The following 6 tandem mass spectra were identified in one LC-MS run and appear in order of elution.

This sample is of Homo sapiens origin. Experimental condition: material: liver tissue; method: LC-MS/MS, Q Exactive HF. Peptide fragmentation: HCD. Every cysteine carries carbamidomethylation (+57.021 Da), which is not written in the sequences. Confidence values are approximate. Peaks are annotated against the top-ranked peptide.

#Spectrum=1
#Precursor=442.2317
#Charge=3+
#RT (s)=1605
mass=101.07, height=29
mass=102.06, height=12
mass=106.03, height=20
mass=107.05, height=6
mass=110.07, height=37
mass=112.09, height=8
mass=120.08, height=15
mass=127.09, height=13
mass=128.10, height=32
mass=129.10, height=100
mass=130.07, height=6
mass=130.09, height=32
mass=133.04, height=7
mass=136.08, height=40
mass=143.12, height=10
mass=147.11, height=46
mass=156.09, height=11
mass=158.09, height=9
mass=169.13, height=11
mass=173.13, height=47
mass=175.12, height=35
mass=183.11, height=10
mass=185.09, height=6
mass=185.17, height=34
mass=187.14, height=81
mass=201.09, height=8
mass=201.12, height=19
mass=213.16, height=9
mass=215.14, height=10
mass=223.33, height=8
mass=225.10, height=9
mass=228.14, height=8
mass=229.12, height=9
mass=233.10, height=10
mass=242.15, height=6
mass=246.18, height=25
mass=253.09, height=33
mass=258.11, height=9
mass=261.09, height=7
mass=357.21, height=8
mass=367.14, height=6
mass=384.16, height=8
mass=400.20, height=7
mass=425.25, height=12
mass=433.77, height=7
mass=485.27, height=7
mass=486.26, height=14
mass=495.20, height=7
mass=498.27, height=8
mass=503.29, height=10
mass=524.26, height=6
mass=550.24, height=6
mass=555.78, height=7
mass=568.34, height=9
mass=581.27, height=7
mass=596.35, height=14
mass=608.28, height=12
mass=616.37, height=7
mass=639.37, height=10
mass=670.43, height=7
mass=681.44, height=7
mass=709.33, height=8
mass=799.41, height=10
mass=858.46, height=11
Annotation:
- y1, 147.11
- y2, 246.18
- y4, 503.29
- y5, 616.37
- y7, 858.46
- y8^2, 498.27
- y9^2, 555.78
- b2, 215.14
- b5, 581.27
- b6, 709.33
- y1-H2O, 129.10
- y1-NH3, 130.09
- y3-H2O, 357.21
- y4-H2O, 485.27
- y4-NH3, 486.26
- a2, 187.14
- int. DHN, 367.14
- int. DHNQ, 495.20
- Q immonium, 101.07
- E immonium, 102.06
- H immonium, 110.07
Matches:
* TLDHNQLQEVK - 99%
Formula: C56H93N17O20

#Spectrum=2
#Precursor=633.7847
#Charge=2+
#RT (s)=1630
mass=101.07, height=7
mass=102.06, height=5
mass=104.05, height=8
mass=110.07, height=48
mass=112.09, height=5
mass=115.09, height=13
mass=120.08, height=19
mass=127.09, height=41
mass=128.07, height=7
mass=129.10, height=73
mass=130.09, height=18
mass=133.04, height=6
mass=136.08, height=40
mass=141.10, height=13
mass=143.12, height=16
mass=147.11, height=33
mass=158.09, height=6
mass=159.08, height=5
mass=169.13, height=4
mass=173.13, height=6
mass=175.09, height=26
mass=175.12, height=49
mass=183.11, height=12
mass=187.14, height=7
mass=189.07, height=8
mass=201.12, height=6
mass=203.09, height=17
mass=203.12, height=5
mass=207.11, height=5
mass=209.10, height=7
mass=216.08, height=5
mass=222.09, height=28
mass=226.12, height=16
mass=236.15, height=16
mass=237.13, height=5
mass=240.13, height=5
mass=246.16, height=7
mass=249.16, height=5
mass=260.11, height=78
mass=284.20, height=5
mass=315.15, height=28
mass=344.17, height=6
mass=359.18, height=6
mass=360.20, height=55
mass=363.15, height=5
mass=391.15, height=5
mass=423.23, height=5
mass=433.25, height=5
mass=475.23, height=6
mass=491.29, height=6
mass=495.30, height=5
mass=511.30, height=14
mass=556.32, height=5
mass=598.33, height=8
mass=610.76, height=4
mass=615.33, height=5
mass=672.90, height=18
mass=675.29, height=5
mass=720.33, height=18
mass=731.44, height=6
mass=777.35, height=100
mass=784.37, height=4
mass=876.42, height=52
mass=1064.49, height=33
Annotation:
- y1, 175.12
- y2, 246.16
- y3, 360.20
- y4, 475.23
- y7, 720.33
- y8, 777.35
- y9, 876.42
- y11, 1064.49
- b2, 203.09
- b3, 260.11
- b4, 391.15
- y1-NH3, 158.09
- a2, 175.09
- a4, 363.15
- int. GT, 159.08
- int. MG, 189.07
- M immonium, 104.05
- R-NH3 immonium, 112.09
Matches:
* AMGMVGSGTN(deam)NAR - 95%
Formula: C48H83N17O19S2

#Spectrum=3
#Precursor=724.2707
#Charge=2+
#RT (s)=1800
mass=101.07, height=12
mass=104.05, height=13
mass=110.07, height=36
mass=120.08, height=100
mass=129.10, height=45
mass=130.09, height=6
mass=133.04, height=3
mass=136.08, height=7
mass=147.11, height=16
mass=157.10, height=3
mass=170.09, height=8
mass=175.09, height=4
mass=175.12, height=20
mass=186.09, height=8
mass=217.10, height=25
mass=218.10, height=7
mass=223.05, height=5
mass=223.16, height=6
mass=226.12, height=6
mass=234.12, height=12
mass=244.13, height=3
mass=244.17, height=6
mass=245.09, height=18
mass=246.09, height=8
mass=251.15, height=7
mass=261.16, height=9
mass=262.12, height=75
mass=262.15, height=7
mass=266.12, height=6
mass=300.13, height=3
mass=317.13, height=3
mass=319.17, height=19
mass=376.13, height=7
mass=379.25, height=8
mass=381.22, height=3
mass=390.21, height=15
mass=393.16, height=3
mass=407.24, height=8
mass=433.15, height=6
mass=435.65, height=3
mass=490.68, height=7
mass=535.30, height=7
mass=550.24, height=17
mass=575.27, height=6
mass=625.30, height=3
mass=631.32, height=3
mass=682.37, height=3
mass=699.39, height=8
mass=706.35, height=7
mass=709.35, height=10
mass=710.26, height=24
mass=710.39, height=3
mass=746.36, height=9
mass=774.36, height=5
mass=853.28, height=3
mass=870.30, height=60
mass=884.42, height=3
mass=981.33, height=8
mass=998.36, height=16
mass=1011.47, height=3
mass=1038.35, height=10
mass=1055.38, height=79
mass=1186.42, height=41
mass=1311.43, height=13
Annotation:
- y1, 175.12
- y2, 262.15
- y3, 319.17
- y4, 390.21
- y5, 550.24
- y7, 870.30
- y7^2, 435.65
- y8, 998.36
- y9, 1055.38
- y10, 1186.42
- b2, 262.12
- b3, 393.16
- y7-NH3, 853.28
- y8-NH3, 981.33
- y8-H2O^2, 490.68
- y9-NH3, 1038.35
- b2-NH3, 245.09
- b3-NH3, 376.13
- b4-NH3, 433.15
- a2, 234.12
- int. GQ, 186.09
- int. NM-CO, 218.10
- int. NM, 246.09
- int. MGQ, 317.13
- Q immonium, 101.07
- M immonium, 104.05
- F immonium, 120.08
- C(cam) immonium, 133.04
Matches:
* FNMGQCCCAGSR - 99%
Formula: C54H86N20O19S4

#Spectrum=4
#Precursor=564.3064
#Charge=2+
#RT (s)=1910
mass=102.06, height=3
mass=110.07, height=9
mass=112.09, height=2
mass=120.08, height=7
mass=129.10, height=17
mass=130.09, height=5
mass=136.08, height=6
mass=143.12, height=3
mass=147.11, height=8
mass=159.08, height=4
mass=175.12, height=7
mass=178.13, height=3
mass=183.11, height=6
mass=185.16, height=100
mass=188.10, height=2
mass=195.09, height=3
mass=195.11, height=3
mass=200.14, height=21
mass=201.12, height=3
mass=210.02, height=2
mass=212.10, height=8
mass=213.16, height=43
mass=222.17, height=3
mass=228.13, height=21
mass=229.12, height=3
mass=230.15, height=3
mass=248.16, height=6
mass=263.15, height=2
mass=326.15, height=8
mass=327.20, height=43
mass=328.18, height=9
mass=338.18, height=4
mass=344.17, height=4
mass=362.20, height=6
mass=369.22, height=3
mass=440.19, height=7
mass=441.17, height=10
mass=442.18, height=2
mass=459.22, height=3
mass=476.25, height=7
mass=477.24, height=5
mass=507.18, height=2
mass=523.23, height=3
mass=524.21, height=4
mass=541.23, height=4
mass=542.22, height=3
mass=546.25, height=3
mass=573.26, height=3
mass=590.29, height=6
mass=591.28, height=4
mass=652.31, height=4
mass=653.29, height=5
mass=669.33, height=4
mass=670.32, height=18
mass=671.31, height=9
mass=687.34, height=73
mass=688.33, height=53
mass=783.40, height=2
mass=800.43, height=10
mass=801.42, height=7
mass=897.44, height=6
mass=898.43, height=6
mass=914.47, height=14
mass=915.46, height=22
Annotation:
- y1, 147.11
- y2, 248.16
- y3, 362.20
- y4, 476.25
- y5, 590.29
- y6, 687.34
- y6^2, 344.17
- y7, 800.43
- y8, 915.46
- b2, 213.16
- b3, 328.18
- y1-H2O, 129.10
- y1-NH3, 130.09
- y2-H2O, 230.15
- y4-NH3, 459.22
- y5-NH3, 573.26
- y6-H2O, 669.33
- y6-NH3, 670.32
- y7-NH3, 783.40
- y8-H2O, 897.44
- y8-NH3, 898.43
- a2, 185.16
- int. IN(deam)-CO, 201.12
- int. PN, 212.10
- int. IN(deam), 229.12
- int. PNN, 326.15
- int. PNNN, 440.19
- int. PNNNT, 541.23
Matches:
* VIN(deam)LPNNNTK - 95%
Formula: C48H82N14O17

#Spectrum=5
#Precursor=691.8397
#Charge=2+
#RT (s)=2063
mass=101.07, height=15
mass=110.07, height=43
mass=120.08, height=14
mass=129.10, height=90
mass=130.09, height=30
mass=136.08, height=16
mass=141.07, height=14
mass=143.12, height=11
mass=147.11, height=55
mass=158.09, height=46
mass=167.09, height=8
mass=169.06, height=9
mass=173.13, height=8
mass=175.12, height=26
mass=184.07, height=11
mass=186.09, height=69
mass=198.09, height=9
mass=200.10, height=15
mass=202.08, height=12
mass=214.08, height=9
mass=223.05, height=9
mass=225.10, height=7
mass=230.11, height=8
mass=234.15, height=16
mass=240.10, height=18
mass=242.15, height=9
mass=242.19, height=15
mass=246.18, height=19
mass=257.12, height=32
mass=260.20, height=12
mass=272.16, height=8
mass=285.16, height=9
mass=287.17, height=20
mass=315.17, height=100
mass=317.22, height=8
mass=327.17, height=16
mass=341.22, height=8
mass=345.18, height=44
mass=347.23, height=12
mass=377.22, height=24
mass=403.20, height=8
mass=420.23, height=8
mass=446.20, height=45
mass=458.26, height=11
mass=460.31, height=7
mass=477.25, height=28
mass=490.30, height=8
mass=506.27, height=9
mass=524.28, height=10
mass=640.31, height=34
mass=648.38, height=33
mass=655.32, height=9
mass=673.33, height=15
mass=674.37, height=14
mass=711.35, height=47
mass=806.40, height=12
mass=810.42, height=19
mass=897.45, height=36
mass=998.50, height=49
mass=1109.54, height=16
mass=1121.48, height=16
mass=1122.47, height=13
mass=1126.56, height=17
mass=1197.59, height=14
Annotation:
- y1, 147.11
- y2, 260.20
- y3, 420.23
- y4, 477.25
- y5, 640.31
- y6, 711.35
- y7, 810.42
- y8, 897.45
- y9, 998.50
- y10, 1126.56
- y11, 1197.59
- b2, 186.09
- b3, 257.12
- y1-H2O, 129.10
- y1-NH3, 130.09
- y2-H2O, 242.19
- y3-NH3, 403.20
- y10-NH3, 1109.54
- b2-NH3, 169.06
- b3-NH3, 240.10
- a2, 158.09
- int. AQ, 200.10
- int. QT, 230.11
- Q immonium, 101.07
- Y immonium, 136.08
Matches:
* NAAQTSVAYGCIK - 99%
Formula: C58H95N17O20S

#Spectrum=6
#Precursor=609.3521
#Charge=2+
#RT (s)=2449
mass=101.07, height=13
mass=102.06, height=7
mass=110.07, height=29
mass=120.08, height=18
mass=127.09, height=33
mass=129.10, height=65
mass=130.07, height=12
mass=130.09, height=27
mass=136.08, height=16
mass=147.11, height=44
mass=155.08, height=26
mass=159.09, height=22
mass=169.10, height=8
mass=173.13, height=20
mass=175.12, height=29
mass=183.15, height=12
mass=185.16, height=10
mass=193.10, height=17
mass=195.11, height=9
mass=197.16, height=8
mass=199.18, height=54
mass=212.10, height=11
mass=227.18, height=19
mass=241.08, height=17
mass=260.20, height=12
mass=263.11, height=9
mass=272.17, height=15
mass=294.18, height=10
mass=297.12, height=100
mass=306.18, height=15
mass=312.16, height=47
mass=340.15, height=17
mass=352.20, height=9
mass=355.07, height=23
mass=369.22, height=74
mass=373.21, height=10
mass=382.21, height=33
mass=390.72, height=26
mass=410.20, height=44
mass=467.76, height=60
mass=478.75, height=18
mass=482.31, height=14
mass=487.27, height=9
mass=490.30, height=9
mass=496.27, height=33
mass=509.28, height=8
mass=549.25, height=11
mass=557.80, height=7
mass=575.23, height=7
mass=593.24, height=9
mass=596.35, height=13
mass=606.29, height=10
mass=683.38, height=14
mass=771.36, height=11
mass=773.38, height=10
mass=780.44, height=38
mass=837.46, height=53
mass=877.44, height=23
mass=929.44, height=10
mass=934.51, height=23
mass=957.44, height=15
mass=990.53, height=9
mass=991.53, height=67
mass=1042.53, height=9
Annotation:
- y1, 175.12
- y2, 272.17
- y3, 369.22
- y4, 482.31
- y5, 596.35
- y6, 683.38
- y7, 780.44
- y7^2, 390.72
- y8, 837.46
- y9, 934.51
- y9^2, 467.76
- y10, 991.53
- y10^2, 496.27
- b2, 227.18
- y3-NH3, 352.20
- y7-NH3^2, 382.21
- y10-H2O^2, 487.27
- a2, 199.18
- int. GP-CO, 127.09
- int. GP, 155.08
- int. PP, 195.11
- int. GPG, 212.10
Matches:
* LLGPGPSNLPPR - 99%
Formula: C55H92N16O15